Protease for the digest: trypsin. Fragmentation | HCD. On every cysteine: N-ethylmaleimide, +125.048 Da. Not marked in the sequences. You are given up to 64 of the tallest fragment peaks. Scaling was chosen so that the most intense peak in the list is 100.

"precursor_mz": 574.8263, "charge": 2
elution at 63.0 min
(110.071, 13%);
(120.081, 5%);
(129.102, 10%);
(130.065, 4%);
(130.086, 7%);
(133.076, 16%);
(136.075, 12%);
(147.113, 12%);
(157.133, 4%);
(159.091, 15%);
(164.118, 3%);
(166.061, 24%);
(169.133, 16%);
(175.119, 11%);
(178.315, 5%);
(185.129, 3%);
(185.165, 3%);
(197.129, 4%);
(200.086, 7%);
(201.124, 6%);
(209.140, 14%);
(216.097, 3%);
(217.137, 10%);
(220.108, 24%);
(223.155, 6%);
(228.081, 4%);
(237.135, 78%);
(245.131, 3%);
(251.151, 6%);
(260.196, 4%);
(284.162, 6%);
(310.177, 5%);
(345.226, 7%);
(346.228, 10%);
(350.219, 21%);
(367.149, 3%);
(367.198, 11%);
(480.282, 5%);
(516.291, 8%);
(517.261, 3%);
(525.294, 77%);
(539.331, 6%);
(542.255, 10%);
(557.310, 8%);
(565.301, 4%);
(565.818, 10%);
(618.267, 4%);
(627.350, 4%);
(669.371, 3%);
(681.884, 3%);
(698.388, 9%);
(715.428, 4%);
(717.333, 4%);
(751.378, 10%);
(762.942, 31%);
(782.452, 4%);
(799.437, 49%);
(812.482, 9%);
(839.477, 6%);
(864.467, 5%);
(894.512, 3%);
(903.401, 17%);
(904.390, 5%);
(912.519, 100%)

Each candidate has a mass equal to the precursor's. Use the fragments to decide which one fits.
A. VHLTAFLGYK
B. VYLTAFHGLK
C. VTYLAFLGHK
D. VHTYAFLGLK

Pick A, VHLTAFLGYK. Matched b and y ions stand at 14 for A, 3 for B, 3 for C and 5 for D.

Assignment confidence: 99%
Explained peaks:
ion	m/z
y8+	912.52
b2+	237.14
y9++	525.29
y7+	799.44
b3+	350.22
a2+	209.14
immonium H	110.07
y1+	147.11
immonium Y	136.08
y3+	367.20
y1-H2O+	129.10
prec-H2O++	565.82
y6+	698.39
y9-H2O++	516.29
y1-NH3+	130.09
int(HL)	251.15
b8+	839.48
int(HL-CO)	223.16
y4+	480.28
immonium F	120.08
y2+	310.18
y5+	627.35
b7+	782.45
y8-H2O+	894.51
b6+	669.37